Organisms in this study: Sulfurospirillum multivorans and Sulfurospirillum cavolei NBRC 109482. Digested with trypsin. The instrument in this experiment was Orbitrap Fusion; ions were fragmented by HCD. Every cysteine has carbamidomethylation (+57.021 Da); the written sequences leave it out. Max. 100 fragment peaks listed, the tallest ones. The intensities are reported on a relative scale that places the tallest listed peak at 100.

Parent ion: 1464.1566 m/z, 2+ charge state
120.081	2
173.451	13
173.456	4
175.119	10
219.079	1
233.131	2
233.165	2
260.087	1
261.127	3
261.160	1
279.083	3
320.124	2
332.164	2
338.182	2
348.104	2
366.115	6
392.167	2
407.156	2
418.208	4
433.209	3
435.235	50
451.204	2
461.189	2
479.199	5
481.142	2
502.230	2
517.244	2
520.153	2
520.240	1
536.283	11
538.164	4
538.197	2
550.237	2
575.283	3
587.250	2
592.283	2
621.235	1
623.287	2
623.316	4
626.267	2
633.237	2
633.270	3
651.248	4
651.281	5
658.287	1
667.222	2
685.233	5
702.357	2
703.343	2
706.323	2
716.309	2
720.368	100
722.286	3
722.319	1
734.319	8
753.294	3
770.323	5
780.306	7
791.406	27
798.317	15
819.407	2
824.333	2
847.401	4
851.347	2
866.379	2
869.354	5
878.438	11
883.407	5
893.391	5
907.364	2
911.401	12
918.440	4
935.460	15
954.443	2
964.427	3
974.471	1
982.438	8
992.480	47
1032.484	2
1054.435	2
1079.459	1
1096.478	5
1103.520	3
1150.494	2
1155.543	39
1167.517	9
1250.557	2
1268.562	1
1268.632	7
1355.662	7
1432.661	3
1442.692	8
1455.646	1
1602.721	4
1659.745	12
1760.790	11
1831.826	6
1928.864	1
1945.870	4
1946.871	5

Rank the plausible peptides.
LFGDSMM[Oxidation]IANATGCSSIYGGSAPSTPYR
Confidence: 99%
Other contenders: none

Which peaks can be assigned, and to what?
y6 720.368
y3 435.235
y10 992.480
y11 1155.543
y7 791.406
y9 935.460
b7 798.317
b8 911.401
y16 1659.745
y8 878.438
y4 536.283
y17 1760.790
y1 175.119
b11 1167.517
y14 1442.692
b7-CH4SO 734.319
b9 982.438
y12 1268.632
b7-H2O 780.306
y13 1355.662
SMM[Oxidation] internal 366.115
y18 1831.826
y19 13C 1946.871
a8 883.407
a7 770.323
SMM[Oxidation]I internal 479.199
b6 651.281
b10 1096.478
b8-H2O 893.391
y9-NH3 918.440
y15 1602.721
b8-CH4SO 847.401
y19 1945.870
y5 623.316
y3-NH3 418.208
b6-H2O 633.270
b4 433.209
b11-CH4SO 1103.520
b9-H2O 964.427
MM[Oxidation] internal 279.083
M[Oxidation]I internal 261.127
M[Oxidation]IA internal 332.164
FGD internal 320.124
b11-NH3 1150.494
MM[Oxidation]I internal 392.167
y6-NH3 703.343
a9 954.443
imm F 120.081
M[Oxidation]I-CO internal 233.131
b10-CH4SO 1032.484
a2 233.165
DSMM[Oxidation] internal 481.142
b12-H2O 1250.557
SMM[Oxidation]-H2O internal 348.104
FGDS internal 407.156
b5-H2O 502.230
y6-H2O 702.357
a6 623.287
y2 338.182
b10-NH3 1079.459
GDS internal 260.087
y10-H2O 974.471
b12 1268.562
b19-CH4SO 1928.864
b5 520.240
prec-NH3^2 1455.646
b2 261.160
SM internal 219.079

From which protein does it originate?
Pyruvate-ferredoxin/flavodoxin oxidoreductase (por, A0AA86AQI5, Sulfurospirillum multivorans), residues 835 to 862.